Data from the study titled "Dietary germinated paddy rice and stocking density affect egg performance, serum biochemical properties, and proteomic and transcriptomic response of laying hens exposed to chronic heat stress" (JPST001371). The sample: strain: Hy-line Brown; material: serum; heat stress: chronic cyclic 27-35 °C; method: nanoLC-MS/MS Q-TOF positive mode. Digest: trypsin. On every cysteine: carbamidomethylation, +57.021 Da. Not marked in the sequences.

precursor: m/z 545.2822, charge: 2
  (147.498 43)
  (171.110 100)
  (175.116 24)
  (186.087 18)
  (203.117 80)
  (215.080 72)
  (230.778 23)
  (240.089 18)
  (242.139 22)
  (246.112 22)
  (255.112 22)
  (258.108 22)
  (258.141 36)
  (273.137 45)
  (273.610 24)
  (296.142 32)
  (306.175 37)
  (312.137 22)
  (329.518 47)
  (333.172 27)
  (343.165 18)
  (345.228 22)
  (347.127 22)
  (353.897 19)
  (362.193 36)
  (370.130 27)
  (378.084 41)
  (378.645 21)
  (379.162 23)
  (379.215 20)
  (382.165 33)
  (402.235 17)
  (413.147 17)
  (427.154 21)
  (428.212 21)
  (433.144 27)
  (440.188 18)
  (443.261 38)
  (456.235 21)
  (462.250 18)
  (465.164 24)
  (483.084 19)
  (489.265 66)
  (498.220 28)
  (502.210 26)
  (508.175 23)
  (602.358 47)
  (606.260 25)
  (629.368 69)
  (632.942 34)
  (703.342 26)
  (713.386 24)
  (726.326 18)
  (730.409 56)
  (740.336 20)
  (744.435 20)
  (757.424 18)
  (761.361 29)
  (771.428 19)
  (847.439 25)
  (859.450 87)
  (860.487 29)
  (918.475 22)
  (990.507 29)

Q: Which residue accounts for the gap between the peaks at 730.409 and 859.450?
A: The separation is 129.041, consistent with glutamate (E) at residue mass 129.043.

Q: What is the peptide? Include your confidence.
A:
#1 VMEQLSNLR, probability 0.99

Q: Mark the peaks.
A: y7 859.450, a2 203.117, y4 489.265, y6 730.409, y5 602.358, y8 990.507, y1 175.116, y6-NH3 713.386, y3 402.235

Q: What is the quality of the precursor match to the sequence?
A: -13.7 ppm, based on a calculated m/z of 545.2897.

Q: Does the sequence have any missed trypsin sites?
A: None were missed.

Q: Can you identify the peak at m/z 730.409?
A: It is y6 at m/z 730.409: the last 6 residues (QLSNLR), charge 1+.